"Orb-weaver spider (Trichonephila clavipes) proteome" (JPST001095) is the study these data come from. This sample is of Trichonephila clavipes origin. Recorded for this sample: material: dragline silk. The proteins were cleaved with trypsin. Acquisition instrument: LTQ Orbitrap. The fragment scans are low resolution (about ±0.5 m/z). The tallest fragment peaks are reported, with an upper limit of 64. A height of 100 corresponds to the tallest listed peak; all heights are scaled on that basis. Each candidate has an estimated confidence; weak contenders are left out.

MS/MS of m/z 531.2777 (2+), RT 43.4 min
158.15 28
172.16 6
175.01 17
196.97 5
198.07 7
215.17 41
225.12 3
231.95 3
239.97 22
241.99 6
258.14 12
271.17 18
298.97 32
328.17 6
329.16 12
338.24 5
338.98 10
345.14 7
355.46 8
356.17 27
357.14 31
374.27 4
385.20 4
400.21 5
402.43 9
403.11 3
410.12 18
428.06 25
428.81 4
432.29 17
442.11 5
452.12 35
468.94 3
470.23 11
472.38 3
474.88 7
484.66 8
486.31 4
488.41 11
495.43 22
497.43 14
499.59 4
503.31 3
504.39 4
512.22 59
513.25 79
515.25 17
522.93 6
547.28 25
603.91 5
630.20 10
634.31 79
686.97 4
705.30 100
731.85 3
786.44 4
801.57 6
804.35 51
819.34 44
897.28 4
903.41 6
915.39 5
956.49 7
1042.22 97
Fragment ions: y4 432.29, y5 547.28, y6 634.31, y7 705.30, y8 804.35, y9 903.41, y9^2+ 452.12, b3 258.14, b4 357.14, b6 515.25, b7 630.20, b10 915.39, y8-H2O 786.44, b3-H2O 239.97, b5-H2O 410.12, a4 329.16, a5 400.21
Candidates, best first:
1. ASVVASDPTSK - 0.99
Mods: none; Formula: C44H76N12O18; Calculated monoisotopic mass: 1060.5401 Da; Precursor error: +0.7 ppm; Explained intensity: 39%; Backbone bonds with an ion: 7 of 10; Protein match: Uncharacterized protein (NCL1_32900, A0A8X6SZM5); Taxon: Trichonephila clavipes; Neutral mass: 1060.541 Da; Order taken from the database: A1-S2, P8-S10